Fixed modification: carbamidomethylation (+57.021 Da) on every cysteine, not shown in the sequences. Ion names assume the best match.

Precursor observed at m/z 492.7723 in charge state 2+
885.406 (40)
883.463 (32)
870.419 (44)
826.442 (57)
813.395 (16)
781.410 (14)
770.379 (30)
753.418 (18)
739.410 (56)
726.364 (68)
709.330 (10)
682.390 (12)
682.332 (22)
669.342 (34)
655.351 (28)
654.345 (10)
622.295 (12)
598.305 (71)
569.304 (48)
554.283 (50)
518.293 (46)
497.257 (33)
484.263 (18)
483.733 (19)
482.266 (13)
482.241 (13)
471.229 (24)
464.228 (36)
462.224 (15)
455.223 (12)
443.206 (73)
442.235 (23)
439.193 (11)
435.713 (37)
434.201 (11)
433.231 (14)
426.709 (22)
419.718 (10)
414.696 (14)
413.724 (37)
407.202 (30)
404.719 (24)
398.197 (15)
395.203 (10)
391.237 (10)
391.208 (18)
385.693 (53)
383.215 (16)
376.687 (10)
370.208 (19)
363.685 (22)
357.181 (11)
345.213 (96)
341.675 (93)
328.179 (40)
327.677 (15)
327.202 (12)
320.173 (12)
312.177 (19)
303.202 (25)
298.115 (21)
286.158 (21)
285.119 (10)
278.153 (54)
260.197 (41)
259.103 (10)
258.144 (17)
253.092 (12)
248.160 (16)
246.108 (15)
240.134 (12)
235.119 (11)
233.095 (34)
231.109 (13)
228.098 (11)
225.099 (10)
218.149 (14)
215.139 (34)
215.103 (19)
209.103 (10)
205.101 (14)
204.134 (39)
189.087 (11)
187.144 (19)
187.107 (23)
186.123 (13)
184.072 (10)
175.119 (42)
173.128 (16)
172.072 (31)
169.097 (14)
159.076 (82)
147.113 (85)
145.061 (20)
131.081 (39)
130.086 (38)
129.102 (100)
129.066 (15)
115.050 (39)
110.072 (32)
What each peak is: 147.113 is y1, 204.134 is y2, 303.202 is y3, 320.173 is b2, 554.283 is b4, 341.675 is b5++, 781.410 is b6, 391.208 is b6++, 419.718 is b7++, 129.102 is y1-H2O, 130.086 is y1-NH3, 186.123 is y2-H2O, 187.107 is y2-NH3, 753.418 is a6, 484.263 is parent-NH3++, 110.072 is H immonium
Suggested sequence: RYPHQVGK - 90%
Elemental formula: C44H69N15O11 | Error: -0.1 ppm | Backbone bonds with an ion: 5 of 7 | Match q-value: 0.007 | Protein match: Acetyl-CoA hydrolase (A0A0F7SFX9) | Taxon: Phaffia rhodozyma | Precursor neutral mass: 983.530 Da | Residues whose order the peaks leave open: R1-Y2, P3-H4
Probable second peptide in the scan: TGSGLSHPTK, 2+, precursor 492.76. Ions: 159.076 is b2, 246.108 is b3, 248.160 is y2, 345.213 is y3, 569.304 is y5, 682.390 is y6, 739.410 is y7, 826.442 is y8, 883.463 is y9

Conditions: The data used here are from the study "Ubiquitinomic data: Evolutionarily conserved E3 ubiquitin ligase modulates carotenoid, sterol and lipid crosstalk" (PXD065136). The sample was taken from Phaffia rhodozyma. Digest: trypsin. Instrument = Q Exactive HF-X; fragmentation = HCD.